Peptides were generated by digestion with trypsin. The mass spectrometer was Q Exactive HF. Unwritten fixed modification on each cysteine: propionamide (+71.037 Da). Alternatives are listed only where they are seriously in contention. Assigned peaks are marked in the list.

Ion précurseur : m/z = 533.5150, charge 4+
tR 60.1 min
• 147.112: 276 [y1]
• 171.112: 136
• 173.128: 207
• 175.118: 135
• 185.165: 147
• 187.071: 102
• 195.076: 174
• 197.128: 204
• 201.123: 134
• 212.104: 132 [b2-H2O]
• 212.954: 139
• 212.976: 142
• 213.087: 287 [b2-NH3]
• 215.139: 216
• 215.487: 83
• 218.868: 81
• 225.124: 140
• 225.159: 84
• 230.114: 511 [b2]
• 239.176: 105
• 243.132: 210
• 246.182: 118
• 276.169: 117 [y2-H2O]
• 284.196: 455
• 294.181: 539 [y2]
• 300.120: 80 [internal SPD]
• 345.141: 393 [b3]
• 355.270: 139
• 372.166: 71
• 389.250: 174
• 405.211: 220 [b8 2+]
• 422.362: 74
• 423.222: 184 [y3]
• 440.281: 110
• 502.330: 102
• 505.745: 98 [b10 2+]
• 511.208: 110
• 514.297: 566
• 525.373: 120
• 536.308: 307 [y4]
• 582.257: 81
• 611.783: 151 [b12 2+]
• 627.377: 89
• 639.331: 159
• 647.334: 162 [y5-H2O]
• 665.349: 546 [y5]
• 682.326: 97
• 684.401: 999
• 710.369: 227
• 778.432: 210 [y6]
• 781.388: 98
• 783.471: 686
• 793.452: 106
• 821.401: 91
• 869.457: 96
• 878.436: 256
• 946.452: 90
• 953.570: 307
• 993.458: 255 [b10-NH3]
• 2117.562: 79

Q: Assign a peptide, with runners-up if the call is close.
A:
  TQDPAKAPNSPDMLEIEFK - 99%
Another precursor seems to contribute: IGIVGLPNVGK/2 at m/z 533.83, with 171.112 b2, 284.196 b3, 514.297 y5, 627.377 y6, 684.401 y7, 783.471 y8, 953.570 y10